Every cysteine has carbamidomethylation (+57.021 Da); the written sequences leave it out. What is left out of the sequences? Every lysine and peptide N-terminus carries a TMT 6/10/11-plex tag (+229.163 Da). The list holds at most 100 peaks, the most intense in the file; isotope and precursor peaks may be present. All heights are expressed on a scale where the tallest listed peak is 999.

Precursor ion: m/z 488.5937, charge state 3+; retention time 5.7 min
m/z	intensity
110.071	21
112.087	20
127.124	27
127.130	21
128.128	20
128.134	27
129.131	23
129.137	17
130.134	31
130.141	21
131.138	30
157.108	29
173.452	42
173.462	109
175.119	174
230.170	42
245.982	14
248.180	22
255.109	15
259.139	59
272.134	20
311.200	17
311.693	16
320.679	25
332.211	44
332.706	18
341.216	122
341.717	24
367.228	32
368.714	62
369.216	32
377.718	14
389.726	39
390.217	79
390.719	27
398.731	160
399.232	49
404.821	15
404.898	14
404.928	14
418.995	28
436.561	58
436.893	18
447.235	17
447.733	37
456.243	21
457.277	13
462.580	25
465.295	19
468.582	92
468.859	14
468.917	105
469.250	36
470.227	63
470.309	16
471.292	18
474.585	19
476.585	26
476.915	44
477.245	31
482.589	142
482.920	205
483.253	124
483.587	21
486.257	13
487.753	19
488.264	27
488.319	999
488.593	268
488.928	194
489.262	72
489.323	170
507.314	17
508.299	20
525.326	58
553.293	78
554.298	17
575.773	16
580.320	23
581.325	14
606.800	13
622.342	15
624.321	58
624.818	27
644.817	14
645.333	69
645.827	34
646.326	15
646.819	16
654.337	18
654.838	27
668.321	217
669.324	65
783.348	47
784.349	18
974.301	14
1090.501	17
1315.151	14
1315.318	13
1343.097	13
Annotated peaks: 175.119 (y1); 525.326 (y4); 341.216 (y5 2+); 398.731 (y6 2+); 456.243 (y7 2+); 367.228 (b1); 553.293 (b3); 668.321 (b4); 783.348 (b5); 470.227 (b6 2+); 645.333 (b9 2+); 157.108 (y1-H2O); 507.314 (y4-H2O); 508.299 (y4-NH3); 332.706 (y5-NH3 2+); 389.726 (y6-H2O 2+); 390.217 (y6-NH3 2+); 447.235 (y7-H2O 2+); 447.733 (y7-NH3 2+); 482.589 (p-H2O 3+); 482.920 (p-NH3 3+); 488.593 (p 3+); 272.134 (DR internal); 110.071 (H immonium); 112.087 (R-NH3 immonium); 230.170 (whole tag); 127.124 (reporter ion); 127.130 (reporter ion); 128.128 (reporter ion); 128.134 (reporter ion); 129.131 (reporter ion); 129.137 (reporter ion); 130.134 (reporter ion); 130.141 (reporter ion); 131.138 (reporter ion); 341.717 (y5 2+ isotope); 390.719 (y6-NH3 2+ isotope); 399.232 (y6 2+ isotope); 483.253 (p-NH3 3+ isotope); 483.587 (p-NH3 3+ 2nd isotope); 488.928 (p 3+ isotope); 489.262 (p 3+ 2nd isotope); 554.298 (b3 isotope); 669.324 (b4 isotope); 784.349 (b5 isotope)
Call: HADDDRPPRR - near certain
Modifications: only the fixed ones
Elemental formula: C57[13C]4H99N22[15N]O19
Theoretical neutral mass: 1462.7592 Da
Error: +0.0 ppm
Intensity explained: 52%
Protein match: Eukaryotic translation initiation factor 3 subunit A (EIF3A, Q14152)
Residues: 1011-1020
Species: Homo sapiens

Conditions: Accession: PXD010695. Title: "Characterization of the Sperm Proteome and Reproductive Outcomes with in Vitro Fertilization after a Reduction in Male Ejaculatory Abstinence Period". The specimen is from Homo sapiens. Conditions of this sample: material: sperm from semen; clinical group: normal. For digestion, trypsin was used. Which instrument and fragmentation? Orbitrap Fusion and HCD.